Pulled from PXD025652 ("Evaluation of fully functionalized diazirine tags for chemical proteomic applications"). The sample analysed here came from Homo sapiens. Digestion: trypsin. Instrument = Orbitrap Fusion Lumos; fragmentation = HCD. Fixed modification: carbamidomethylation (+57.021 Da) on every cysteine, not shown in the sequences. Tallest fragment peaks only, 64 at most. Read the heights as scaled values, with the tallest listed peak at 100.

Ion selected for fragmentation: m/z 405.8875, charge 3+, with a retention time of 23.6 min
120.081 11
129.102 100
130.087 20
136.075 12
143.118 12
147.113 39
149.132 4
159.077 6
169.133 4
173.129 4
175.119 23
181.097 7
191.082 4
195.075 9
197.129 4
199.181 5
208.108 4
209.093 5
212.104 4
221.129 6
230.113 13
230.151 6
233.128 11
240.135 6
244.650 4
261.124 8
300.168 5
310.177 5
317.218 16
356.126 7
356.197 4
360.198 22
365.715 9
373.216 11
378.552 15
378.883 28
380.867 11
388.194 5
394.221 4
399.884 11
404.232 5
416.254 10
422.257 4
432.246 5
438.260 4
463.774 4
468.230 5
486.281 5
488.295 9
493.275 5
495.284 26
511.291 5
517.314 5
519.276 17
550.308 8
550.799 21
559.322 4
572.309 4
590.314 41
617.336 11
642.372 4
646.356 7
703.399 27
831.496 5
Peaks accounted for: {"175.119": "y_1", "360.198": "y_3", "399.884": "precursor-H2O+++", "617.336": "y_5", "365.715": "y_6++", "488.295": "y_4", "356.126": "b_3-NH3", "209.093": "b_2-NH3", "300.168": "y_5-H2O++", "468.230": "b_4-H2O", "422.257": "y_7++", "208.108": "b_2-H2O", "244.650": "y_4++"}
Top candidate: QPM(+15.99)ILEKGQR
Probability: 99%
Alternatives: none found
PTMs: oxidation on M3; Chemical formula: C51H90N16O16S; Explained intensity: 16%; Cleavages seen: 6 of 9; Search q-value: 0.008; Measured neutral mass: 1214.641 Da; Residues whose order the peaks leave open: Q1-M3, G8-Q9